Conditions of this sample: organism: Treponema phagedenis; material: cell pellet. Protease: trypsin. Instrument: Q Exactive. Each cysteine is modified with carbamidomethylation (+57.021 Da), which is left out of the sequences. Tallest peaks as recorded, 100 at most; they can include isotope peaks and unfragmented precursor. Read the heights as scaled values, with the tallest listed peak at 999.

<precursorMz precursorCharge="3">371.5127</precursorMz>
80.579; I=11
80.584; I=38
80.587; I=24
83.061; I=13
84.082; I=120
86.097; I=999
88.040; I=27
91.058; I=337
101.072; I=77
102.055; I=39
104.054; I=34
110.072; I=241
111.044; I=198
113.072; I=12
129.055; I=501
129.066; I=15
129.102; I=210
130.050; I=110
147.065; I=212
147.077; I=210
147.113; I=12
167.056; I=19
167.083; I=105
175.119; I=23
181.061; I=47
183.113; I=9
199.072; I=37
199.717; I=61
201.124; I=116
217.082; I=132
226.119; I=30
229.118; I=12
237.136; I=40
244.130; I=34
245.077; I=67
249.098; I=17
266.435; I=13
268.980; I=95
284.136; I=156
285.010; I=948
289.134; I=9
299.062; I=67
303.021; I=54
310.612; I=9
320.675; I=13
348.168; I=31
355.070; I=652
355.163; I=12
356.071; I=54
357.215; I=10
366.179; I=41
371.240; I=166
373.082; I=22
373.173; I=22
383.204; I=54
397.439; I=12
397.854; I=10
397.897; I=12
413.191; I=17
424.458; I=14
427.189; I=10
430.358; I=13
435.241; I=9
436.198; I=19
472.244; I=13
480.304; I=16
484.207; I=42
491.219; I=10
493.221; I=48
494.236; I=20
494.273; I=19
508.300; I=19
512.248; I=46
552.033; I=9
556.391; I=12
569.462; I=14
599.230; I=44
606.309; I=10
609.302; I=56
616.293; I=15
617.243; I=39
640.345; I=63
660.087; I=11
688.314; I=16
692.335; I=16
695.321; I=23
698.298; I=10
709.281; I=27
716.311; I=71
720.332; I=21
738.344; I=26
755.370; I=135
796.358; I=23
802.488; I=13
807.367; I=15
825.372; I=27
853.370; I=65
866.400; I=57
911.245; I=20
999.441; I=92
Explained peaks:
* 147.077 = y1 +Q
* 284.136 = y2 +H
* 383.204 = y3 +V
* 512.248 = y4 +E
* 640.345 = y5 +K
* 320.675 = y5++
* 755.370 = y6 +D
* 999.441 = y8 +DE
* 229.118 = b2 +ID
* 129.066 = y1-H2O
* 130.050 = y1-NH3
* 366.179 = y3-NH3
* 494.236 = y4-H2O
* 738.344 = y6-NH3
* 866.400 = y7-H2O
* 491.219 = y8-H2O++
* 201.124 = a2
* 355.163 = internal EDK-H2O
* 357.215 = internal KEV
* 373.173 = internal EDK
* 472.244 = internal DKEV
* 494.273 = internal KEVH
* 84.082 = K-NH3 immonium
* 86.097 = L/I immonium
* 88.040 = D immonium
* 101.072 = Q immonium
* 102.055 = E immonium
* 110.072 = H immonium
Hits:
* IDEDKEVHQ (confidence 99%)
Modifications: none | Calculated monoisotopic mass: 1111.5146 Da | Error: +1.5 ppm | Explained intensity: 35% | Backbone bonds with an ion: 8 of 8 | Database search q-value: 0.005 | Protein match: Response regulator (FUT82_13040, A0A0B7GU24) | Order taken from the database: none